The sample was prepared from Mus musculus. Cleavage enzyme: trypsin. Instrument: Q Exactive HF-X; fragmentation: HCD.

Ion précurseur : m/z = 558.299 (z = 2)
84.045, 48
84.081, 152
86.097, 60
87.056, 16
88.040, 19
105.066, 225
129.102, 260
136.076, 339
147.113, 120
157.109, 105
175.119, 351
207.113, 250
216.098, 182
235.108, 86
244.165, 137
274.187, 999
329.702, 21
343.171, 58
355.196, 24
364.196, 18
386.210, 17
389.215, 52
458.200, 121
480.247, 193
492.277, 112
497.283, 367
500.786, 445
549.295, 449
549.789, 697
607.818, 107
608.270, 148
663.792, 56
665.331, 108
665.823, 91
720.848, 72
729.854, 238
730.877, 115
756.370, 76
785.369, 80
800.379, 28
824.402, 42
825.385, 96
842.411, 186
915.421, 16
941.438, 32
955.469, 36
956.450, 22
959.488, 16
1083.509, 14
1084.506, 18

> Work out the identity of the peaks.
86.097 → imm. L/I
88.040 → a1
157.109 → y1-H2O
175.119 → y1
274.187 → y2
329.702 → y5++
343.171 → b3
364.196 → b6++
389.215 → y3
458.200 → b4
492.277 → y8-NH3++
500.786 → y8++
549.295 → prec-H2O++
549.789 → prec-NH3++
824.402 → b7-H2O
825.385 → b7-NH3
842.411 → b7

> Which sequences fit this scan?
DARDIRDVR (near certain, 98%)

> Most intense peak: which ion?
At m/z 274.187 the ion is y2, which denotes the last 2 residues (VR), charge 1+.

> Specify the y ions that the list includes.
y1, y2, y3, y5 and y8.

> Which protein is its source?
Zinc finger CCCH domain-containing protein 13 (Zc3h13, E9Q784), residues 521 to 529.